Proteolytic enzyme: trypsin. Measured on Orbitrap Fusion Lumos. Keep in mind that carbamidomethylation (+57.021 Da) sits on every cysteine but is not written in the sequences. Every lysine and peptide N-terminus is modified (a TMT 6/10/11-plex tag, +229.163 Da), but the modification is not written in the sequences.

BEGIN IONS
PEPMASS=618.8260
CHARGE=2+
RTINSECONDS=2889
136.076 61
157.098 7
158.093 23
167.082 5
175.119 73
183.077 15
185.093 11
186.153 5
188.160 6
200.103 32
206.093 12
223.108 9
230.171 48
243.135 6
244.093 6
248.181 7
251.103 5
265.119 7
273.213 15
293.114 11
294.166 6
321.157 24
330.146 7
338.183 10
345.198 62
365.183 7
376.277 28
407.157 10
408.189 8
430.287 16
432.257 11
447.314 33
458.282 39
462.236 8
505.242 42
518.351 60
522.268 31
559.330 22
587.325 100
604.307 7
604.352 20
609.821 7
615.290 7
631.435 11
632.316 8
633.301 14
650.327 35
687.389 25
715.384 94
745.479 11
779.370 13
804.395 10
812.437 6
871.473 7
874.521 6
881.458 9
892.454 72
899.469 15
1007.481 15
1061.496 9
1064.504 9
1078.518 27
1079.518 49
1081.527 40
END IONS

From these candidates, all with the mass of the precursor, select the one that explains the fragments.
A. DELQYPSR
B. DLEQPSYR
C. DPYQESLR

B fits best. Ion matches (b and y): 7 for A, 12 for B and 3 for C.

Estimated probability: 99%
Fragment assignments:
175.119  y1
338.183  y2
522.268  y4
650.327  y5
779.370  y6
892.454  y7
345.198  b1
458.282  b2
587.325  b3
715.384  b4
812.437  b5
899.469  b6
158.093  y1-NH3
321.157  y2-NH3
408.189  y3-NH3
505.242  y4-NH3
632.316  y5-H2O
633.301  y5-NH3
881.458  b6-H2O
430.287  a2
559.330  a3
687.389  a4
871.473  a6
609.821  precursor-H2O++
157.098  internal-PS-CO
167.082  internal-PS-H2O
185.093  internal-PS
223.108  internal-SY-CO
243.135  internal-LE
251.103  internal-SY
136.076  Imm-Y
230.171  tag ion